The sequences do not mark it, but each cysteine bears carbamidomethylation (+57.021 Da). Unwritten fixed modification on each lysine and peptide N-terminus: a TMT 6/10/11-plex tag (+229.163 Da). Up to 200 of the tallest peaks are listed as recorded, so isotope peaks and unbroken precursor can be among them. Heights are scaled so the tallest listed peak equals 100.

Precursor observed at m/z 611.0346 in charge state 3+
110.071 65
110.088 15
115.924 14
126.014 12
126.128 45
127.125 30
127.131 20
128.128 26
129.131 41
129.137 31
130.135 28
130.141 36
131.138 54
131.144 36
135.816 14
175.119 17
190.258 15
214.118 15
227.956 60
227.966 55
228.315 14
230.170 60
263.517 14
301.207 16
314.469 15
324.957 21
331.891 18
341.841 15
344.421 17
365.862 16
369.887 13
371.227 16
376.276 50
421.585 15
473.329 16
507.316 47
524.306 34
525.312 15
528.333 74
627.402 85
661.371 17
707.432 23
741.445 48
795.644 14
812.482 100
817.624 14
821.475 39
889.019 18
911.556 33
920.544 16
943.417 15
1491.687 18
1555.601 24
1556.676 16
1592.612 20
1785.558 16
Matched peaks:
376.276,y1
507.316,y2
707.432,y4
821.475,y5
920.544,y6
301.207,b1
528.333,b3
627.402,b4
741.445,b5
812.482,b6
911.556,b7
214.118,int. NV
230.170,whole tag
126.128,tag reporter
127.125,tag reporter
127.131,tag reporter
128.128,tag reporter
129.131,tag reporter
129.137,tag reporter
130.135,tag reporter
130.141,tag reporter
131.138,tag reporter
131.144,tag reporter
Proposed peptide: AINVNAVVNSLMK (0.99)
Modifications: only the fixed ones
Formula: C75[13C]8H145N19[15N]2O22S
Theoretical neutral mass: 1830.0803 Da
Error: +0.9 ppm
Explained intensity: 58%
Bonds covered: 10 of 12
Source protein: Signal recognition particle receptor subunit alpha homolog (SrpRalpha, Q9U5L1)
Position in protein: 602-614

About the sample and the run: Sample origin: Drosophila melanogaster. Experimental condition: material: embryos; time: 18-24 h after egg laying; extract: anti-HA immunoprecipitation; mixed conditions: BRWD3-HA IP and Oregon-R control IP, 3 replicates each. Digested with trypsin. Acquisition: HCD on Orbitrap Fusion.